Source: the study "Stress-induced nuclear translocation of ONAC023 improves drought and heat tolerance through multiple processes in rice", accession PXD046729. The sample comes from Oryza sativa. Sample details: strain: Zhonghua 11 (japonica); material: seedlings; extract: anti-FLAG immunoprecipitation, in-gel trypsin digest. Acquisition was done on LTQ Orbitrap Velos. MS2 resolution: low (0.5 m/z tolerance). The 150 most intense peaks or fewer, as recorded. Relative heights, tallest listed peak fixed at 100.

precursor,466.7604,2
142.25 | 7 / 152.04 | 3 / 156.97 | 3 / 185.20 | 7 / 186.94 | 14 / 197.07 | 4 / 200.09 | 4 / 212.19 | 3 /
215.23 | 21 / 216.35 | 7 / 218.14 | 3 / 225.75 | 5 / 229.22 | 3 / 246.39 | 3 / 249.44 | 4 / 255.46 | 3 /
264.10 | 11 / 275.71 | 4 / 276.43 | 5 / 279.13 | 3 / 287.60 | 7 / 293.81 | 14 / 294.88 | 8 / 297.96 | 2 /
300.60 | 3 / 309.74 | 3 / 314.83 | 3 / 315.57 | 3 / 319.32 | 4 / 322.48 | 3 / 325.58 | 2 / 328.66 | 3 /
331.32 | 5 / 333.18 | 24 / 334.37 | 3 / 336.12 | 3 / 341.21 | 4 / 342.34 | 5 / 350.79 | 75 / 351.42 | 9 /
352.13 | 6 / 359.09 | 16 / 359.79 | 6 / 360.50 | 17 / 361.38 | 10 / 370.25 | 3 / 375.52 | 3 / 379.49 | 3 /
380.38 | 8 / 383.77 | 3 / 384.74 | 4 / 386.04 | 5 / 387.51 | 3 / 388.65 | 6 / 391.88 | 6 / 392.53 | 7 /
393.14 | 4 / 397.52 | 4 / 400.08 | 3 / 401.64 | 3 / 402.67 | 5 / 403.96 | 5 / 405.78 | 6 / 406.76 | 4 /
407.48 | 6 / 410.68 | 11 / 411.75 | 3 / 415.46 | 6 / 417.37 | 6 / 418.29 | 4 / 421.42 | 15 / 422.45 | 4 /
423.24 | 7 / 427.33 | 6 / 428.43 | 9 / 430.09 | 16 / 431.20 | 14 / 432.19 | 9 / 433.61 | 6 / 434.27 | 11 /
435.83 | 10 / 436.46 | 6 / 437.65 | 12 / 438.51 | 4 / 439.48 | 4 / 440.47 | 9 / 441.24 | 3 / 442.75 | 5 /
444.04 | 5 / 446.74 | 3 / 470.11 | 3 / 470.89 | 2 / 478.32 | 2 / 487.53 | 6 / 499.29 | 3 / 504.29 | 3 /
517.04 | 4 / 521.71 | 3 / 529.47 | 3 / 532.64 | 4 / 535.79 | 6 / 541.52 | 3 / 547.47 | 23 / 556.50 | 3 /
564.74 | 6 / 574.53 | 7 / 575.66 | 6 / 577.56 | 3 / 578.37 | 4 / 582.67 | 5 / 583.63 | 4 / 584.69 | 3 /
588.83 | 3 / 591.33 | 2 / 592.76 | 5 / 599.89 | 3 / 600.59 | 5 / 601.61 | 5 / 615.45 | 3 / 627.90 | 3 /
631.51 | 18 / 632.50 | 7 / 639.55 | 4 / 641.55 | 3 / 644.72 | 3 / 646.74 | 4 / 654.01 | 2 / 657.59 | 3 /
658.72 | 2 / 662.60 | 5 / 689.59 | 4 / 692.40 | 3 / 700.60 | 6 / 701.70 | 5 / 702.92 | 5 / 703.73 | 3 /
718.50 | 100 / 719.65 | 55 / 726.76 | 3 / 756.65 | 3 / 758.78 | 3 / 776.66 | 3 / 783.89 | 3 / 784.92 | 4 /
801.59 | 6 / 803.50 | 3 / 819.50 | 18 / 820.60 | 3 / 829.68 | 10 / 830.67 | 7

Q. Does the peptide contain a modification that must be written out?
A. Yes, the peptide has acetylation on K6.

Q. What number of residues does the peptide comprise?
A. Residue count: 9.

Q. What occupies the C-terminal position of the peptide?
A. The residue is arginine (R).

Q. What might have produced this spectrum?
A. TLSGAK(+42.01)TGR
ID confidence: 98%
Alternative assignments: nothing close

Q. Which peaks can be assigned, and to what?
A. b2 215.23, y3 333.18, y7-H2O++ 350.79, b4 359.09, b5 430.09, y6 631.51, y6 isotope 632.50, y7 718.50, y7 isotope 719.65

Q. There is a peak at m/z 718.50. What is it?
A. The signal at m/z 718.50 corresponds to y7, namely the last 7 residues (SGAKTGR), charge 1+.

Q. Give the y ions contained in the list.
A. y3, y6 and y7.

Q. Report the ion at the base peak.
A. The ion observed at m/z 718.50 is y7. It represents the last 7 residues (SGAKTGR), charge 1+.

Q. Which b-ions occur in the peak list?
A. b2, b4 and b5.